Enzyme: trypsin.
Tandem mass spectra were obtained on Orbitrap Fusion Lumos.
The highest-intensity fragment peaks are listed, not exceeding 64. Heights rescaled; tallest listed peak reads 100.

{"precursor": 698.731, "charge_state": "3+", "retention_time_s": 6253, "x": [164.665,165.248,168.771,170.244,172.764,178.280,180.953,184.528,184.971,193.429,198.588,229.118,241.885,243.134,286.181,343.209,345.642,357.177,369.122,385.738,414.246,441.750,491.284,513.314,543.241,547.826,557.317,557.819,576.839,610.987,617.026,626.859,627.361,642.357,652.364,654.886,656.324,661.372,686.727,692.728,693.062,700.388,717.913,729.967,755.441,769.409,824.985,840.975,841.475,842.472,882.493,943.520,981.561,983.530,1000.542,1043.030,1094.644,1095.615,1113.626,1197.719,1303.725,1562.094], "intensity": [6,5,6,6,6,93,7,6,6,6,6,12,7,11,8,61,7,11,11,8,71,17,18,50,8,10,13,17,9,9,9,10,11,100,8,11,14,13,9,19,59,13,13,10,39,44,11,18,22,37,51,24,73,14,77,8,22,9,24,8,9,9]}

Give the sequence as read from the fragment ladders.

With m/z 698.731 and charge 3+, the precursor has a neutral mass of 2093.171 Da.

y ladder from the C-terminus, baseline water + proton = 19.018:
y ion 343.209: +324.191 = an unassigned stretch
y ion 414.246: +71.037 = A
y ion 513.314: +99.068 = V
y ion 642.357: +129.043 = E
y ion 755.441: +113.084 = L/I
y ion 842.472: +87.031 = S
y ion 943.520: +101.048 = T
y ion 1000.542: +57.022 = G
y ion 1113.626: +113.084 = L/I
Going from the last y ion to the whole peptide (MH+): 980.55 = an unassigned stretch

b series, read from the N-terminus, starting from a proton (1.007):
b2 229.118: +228.111 = a gap that fits D + L/I, or E + V, or M + P (order open)
b3 357.177: +128.059 = Q
b ion 543.241: +186.064 = a gap that fits W, or A + D, or E + G (order open)
b ion 656.324: +113.083 = L/I
b ion 769.409: +113.085 = L/I
b ion 882.493: +113.084 = L/I
b ion 981.561: +99.068 = V
b ion 1094.644: +113.083 = L/I

Sequence with mass gaps: <228.111>Q<186.064>LLLVLGTSLEVA<324.191>. L = Leu or Ile.

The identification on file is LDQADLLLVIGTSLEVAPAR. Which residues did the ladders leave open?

LD accounts for the 228.111 gap (calc. 228.111).
AD accounts for the 186.064 gap (calc. 186.064).
PAR accounts for the 324.191 gap (calc. 324.191).
Its calculated mass is 2093.173 Da, and the precursor gives 2093.171.

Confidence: firm, 99%
Peak assignments: 229.118 b2; 243.134 internal LE; 343.209 y3; 357.177 b3; 414.246 y4; 513.314 y5; 543.241 b5; 557.317 y11 2+; 557.819 y11 2+ 13C; 642.357 y6; 656.324 b6; 692.728 p-H2O 3+; 693.062 p-NH3 3+; 755.441 y7; 769.409 b7; 824.985 y16-H2O 2+; 842.472 y8; 882.493 b8; 943.520 y9; 981.561 b9; 1000.542 y10; 1094.644 b10; 1095.615 y11-H2O; 1113.626 y11